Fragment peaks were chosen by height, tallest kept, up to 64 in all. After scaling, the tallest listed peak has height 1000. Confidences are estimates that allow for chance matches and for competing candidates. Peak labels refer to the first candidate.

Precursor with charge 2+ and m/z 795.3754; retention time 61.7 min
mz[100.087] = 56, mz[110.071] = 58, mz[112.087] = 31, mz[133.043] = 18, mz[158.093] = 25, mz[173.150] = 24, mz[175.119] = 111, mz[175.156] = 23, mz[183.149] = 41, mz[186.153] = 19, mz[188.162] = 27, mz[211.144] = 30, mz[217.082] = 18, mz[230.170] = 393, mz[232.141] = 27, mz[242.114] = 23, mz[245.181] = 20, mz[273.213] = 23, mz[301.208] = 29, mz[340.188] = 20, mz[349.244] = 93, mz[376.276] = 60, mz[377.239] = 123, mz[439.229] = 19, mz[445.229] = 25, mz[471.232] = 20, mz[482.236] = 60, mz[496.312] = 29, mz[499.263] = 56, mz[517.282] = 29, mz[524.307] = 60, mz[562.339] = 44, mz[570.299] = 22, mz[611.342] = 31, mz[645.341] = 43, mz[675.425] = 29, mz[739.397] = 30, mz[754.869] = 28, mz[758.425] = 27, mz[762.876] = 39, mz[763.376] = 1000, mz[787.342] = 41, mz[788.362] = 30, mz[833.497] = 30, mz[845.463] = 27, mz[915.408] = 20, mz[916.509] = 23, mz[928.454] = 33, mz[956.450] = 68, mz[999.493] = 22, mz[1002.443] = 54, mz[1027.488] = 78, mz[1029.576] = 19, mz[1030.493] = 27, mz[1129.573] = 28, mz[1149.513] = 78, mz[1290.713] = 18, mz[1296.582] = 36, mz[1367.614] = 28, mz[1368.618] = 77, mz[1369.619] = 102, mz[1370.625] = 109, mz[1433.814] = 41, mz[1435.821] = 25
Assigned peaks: 175.119 = y1 | 377.239 = b1 | 524.307 = b2 | 611.342 = b3 | 739.397 = b4 | 956.450 = b6 | 1027.488 = b7 | 158.093 = y1-NH3 | 499.263 = y5-CH4SO | 570.299 = y6-CH4SO | 915.408 = y9-CH4SO | 1002.443 = y10-CH4SO | 1149.513 = y11-CH4SO | 349.244 = a1 | 496.312 = a2 | 928.454 = a6 | 999.493 = a7 | 763.376 = p-CH4SO^2 | 112.087 = imm. R-NH3 | 133.043 = imm. C(cam) | 230.170 = cleaved tag
Proposed sequence: [+229.1629]-FFSQGC[+57.0215]APGSM[+15.9949]R (90%); [+229.1629]-FFSQGC[+57.0215]AP[+15.9949]GSMR (5%)
Localization is not certain.
Modifications: a TMT 6/10/11-plex tag on the N-terminus, carbamidomethylation on C6 and oxidation on M11
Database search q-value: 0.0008
Residues whose order the peaks leave open: G5-C6, P8-M11
Apparently also in the isolation window: [+229.1629]-ASEQLSALGEK[+229.1629] (2+), giving 376.276 = y1 | 517.282 = b3 | 562.339 = y3 | 645.341 = b4 | 675.425 = y4 | 758.425 = b5 | 833.497 = y6 | 845.463 = b6 | 1029.576 = b8 | 1290.713 = y10

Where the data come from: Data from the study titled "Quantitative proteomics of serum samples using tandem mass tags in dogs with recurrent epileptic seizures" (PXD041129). The sample was prepared from Canis lupus. Sample details: material: serum. Proteins were cut into peptides with trypsin. MS/MS acquired on Q Exactive.